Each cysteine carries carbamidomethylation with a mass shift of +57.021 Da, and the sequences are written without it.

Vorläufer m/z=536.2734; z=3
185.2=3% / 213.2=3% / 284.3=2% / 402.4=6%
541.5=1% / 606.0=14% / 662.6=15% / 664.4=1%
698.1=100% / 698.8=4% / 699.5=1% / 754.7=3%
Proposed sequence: VIAIEYDPNRTCR
Confidence: 99%
Mods: only the fixed ones; Calculated monoisotopic mass: 1605.7933 Da; Mass error: +3.1 ppm; Species: Bdellovibrio bacteriovorus; Neutral mass: 1605.798 Da; Order not shown by the fragments: E5-D7, P8-R13
Explained peaks: a2 = 185.2; b2 = 213.2; b3 = 284.3; y6(2+) = 402.4; y9(2+) = 606.0; y10(2+) = 662.6; y11(2+) = 698.1; y12(2+) = 754.7

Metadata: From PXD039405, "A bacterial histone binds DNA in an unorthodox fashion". Sample details: organism: Bdellovibrio bacteriovorus; material: cells; extract: sucrose gradient top fraction (soluble cytosolic proteins); method: LTQ Orbitrap Velos, CID, 120 min stepped gradient. The protease used was trypsin. Ions fragmented via CID. Fragment m/z values are accurate only to about 0.5.